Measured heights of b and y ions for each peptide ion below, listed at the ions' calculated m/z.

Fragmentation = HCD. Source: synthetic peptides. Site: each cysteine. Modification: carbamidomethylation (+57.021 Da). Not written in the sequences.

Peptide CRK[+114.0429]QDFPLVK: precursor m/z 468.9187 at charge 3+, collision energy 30
147.1128 / 800 y1
159.0732 / 30 b2++
228.6627 / 190 y4++
246.1812 / 380 y2
280.1421 / 40 b3++
302.1969 / 40 y5++
317.1390 / 140 b2
344.1714 / 60 b4++
359.2653 / 90 y3
401.6849 / 120 b5++
456.3181 / 1000 y4
475.2191 / 150 b6++
523.7454 / 190 b7++
559.2769 / 90 b3
580.2875 / 130 b8++
603.3865 / 330 y5
622.8591 / 70 y9++
687.3355 / 50 b4
718.4134 / 350 y6
802.3624 / 150 b5
846.4720 / 40 y7
949.4308 / 140 b6

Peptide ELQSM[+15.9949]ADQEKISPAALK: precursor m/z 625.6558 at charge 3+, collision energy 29
147.1128 / 200 y1
243.1339 / 330 b2
371.1925 / 70 b3
414.2711 / 70 y8++
542.8217 / 80 y10++
600.3351 / 130 y11++
635.8537 / 330 y12++
709.3714 / 190 y13++
752.8875 / 1000 y14++
791.3240 / 40 b7
816.9167 / 480 y15++
827.5349 / 390 y8
919.3826 / 70 b8
956.5775 / 170 y9
1048.4252 / 40 b9
1084.6361 / 100 y10
1199.6631 / 40 y11
1270.7002 / 40 y12

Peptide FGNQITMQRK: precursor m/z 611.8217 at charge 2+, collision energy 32
147.1128 / 380 y1
205.0972 / 150 b2
303.2139 / 100 y2
319.1401 / 200 b3
431.2725 / 80 y3
447.1987 / 240 b4
452.7553 / 90 y7++
509.7768 / 130 y8++
538.2875 / 260 y9++
560.2827 / 60 b5
562.3130 / 190 y4
663.3607 / 1000 y5
776.4447 / 490 y6
904.5033 / 180 y7
1018.5462 / 40 y8
1075.5677 / 110 y9
1076.5305 / 80 b9

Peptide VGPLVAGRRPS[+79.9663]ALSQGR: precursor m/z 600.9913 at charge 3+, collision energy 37
157.0972 / 526 b2
175.1190 / 1000 y1
232.1404 / 169 y2
254.1499 / 797 b3
360.1990 / 119 y3
367.2340 / 577 b4
375.7347 / 254 b8++
447.2310 / 509 y4
453.7852 / 458 b9++
560.3151 / 780 y5
631.3522 / 831 y6
632.8171 / 356 y11++
668.3357 / 848 y12++
677.8714 / 220 b13++
717.8699 / 729 y13++
851.4490 / 458 y16++

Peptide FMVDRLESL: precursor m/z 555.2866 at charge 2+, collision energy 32
132.1019 / 80 y1
219.1339 / 130 y2
279.1162 / 140 b2
617.3617 / 90 y5
649.3126 / 50 b5
732.3887 / 250 y6
762.3967 / 20 b6
831.4570 / 1000 y7
891.4393 / 130 b7
962.4976 / 260 y8
978.4713 / 50 b8

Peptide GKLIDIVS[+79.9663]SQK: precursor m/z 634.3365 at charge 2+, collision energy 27
147.1128 / 240 y1
186.1237 / 1000 b2
299.2078 / 470 b3
362.2034 / 110 y3
412.2918 / 430 b4
527.3188 / 270 b5
529.2018 / 170 y4
628.2702 / 60 y5
640.4028 / 190 b6
739.4713 / 100 b7
741.3542 / 160 y6
856.3812 / 550 y7
969.4653 / 390 y8
1082.5493 / 340 y9

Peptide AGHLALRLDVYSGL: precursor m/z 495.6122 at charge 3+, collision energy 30
129.0659 / 30 b2
132.1019 / 630 y1
189.1234 / 480 y2
266.1248 / 330 b3
276.1554 / 80 y3
360.2192 / 70 b7++
379.2088 / 180 b4
416.7612 / 40 b8++
450.2459 / 90 b5
474.2747 / 1000 b9++
523.8089 / 710 b10++
563.3300 / 90 b6
605.3406 / 230 b11++
648.8566 / 170 b12++
677.3673 / 130 b13++
832.5152 / 50 b8
947.5421 / 190 b9
1046.6106 / 210 b10